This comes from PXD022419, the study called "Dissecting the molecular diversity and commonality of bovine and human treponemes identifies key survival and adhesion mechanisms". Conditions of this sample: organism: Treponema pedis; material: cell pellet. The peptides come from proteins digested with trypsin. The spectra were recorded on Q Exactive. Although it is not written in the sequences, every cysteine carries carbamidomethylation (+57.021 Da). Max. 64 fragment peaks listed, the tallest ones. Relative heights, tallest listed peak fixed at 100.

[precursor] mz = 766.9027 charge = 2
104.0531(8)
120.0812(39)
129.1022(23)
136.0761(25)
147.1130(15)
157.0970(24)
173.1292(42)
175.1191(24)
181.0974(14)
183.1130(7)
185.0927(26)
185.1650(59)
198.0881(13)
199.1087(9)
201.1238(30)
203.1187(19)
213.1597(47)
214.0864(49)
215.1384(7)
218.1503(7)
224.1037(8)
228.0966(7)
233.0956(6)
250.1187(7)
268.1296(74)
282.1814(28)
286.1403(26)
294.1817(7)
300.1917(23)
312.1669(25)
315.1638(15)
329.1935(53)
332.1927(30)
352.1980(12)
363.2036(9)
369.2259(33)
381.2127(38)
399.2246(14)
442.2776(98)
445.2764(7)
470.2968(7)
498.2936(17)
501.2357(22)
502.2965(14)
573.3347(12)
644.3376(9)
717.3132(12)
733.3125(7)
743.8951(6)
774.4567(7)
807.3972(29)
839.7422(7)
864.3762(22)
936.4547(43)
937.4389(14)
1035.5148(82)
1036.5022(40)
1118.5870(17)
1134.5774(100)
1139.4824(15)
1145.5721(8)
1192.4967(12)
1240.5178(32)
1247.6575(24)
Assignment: SPTLVVEYSDIPGR
Estimated confidence: confident
Chemical formula: C68H109N17O23
Error: +1.7 ppm
Intensity explained: 46%
Cleavages seen: 9 of 13
Protein match: L-serine dehydratase (sdhB, S5ZXI8)
Stretches of unproven order: S1-P2, V6-E7, S9-D10, P12-G13
Fragment assignments: 136.0761 = imm Y | 157.0970 = a2 | 175.1191 = y1 | 181.0974 = internal-PT-H2O | 185.0927 = b2 | 199.1087 = internal-PT | 215.1384 = internal-TL | 268.1296 = b3-H2O | 286.1403 = b3 | 312.1669 = y3-NH3 | 329.1935 = y3 | 381.2127 = b4-H2O | 399.2246 = b4 | 442.2776 = y4 | 470.2968 = a5 | 498.2936 = b5 | 644.3376 = y6 | 807.3972 = y7 | 1035.5148 = y9 | 1134.5774 = y10 | 1247.6575 = y11
Likely co-fragmented peptide: VLSINTESLAGINAK, charge 2, m/z 765.43; its peaks: 147.1130 = y1 | 213.1597 = b2 | 218.1503 = y2 | 300.1917 = b3 | 332.1927 = y3 | 445.2764 = y4 | 502.2965 = y5 | 573.3347 = y6